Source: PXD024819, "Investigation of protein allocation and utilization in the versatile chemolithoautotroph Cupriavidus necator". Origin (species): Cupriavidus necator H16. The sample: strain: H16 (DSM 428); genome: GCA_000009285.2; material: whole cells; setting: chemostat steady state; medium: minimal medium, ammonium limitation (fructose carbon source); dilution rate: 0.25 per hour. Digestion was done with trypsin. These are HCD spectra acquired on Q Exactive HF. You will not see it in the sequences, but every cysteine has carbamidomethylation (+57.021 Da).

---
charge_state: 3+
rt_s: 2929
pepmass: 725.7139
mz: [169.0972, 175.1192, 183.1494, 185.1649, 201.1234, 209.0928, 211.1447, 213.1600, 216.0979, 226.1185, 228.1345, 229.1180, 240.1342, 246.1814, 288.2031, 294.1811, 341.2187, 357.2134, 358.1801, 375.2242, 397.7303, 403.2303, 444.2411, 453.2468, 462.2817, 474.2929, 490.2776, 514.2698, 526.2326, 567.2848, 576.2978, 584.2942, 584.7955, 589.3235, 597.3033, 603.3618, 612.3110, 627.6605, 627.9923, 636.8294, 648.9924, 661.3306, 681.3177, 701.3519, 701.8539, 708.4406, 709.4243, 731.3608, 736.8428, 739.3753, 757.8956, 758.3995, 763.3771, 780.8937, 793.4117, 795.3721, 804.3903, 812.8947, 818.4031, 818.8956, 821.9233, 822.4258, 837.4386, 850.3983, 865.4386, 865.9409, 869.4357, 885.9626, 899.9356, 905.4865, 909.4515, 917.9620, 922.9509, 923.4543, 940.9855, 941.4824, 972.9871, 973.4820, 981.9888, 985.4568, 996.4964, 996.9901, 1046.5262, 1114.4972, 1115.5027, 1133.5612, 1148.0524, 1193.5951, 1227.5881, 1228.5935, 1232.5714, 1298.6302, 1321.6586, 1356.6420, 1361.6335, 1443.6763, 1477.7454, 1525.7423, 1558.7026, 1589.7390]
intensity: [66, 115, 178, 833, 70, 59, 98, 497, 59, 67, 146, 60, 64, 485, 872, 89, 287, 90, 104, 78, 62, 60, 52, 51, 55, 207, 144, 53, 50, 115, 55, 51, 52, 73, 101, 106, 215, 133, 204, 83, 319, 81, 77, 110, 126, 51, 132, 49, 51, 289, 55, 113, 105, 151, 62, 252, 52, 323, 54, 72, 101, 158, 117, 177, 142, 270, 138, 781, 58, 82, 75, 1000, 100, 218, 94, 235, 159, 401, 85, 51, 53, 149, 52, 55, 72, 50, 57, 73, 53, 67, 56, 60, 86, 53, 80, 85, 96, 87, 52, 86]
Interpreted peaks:
246.1814 → y2
375.2242 → y3
474.2929 → y4
589.3235 → y5
1046.5262 → y8
1193.5951 → y9
597.3033 → y9(2+)
1321.6586 → y10
661.3306 → y10(2+)
1477.7454 → y12
739.3753 → y12(2+)
812.8947 → y13(2+)
869.4357 → y14(2+)
917.9620 → y15(2+)
612.3110 → y15(3+)
981.9888 → y16(2+)
213.1600 → b2
341.2187 → b3
357.2134 → y3-H2O
701.8539 → y11-H2O(2+)
780.8937 → y13-CH4SO(2+)
837.4386 → y14-CH4SO(2+)
885.9626 → y15-CH4SO(2+)
909.4515 → y15-NH3(2+)
972.9871 → y16-H2O(2+)
973.4820 → y16-NH3(2+)
185.1649 → a2
358.1801 → int(PIM[Oxidation])
514.2698 → int(PIM[Oxidation]GV)
Sequence: IVQPIM[Oxidation]GVQFWRDDVEVK
Assignment confidence: 99%
Modifications: oxidation on M6
Chemical formula: C99H155N25O28S
Monoisotopic mass: 2174.1194 Da
Mass error: +0.2 ppm
Bond coverage: 12 of 17
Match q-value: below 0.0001
From protein: Argininosuccinate synthase (argG, Q0JY61)
Residues: 216-233
Taxon: Cupriavidus necator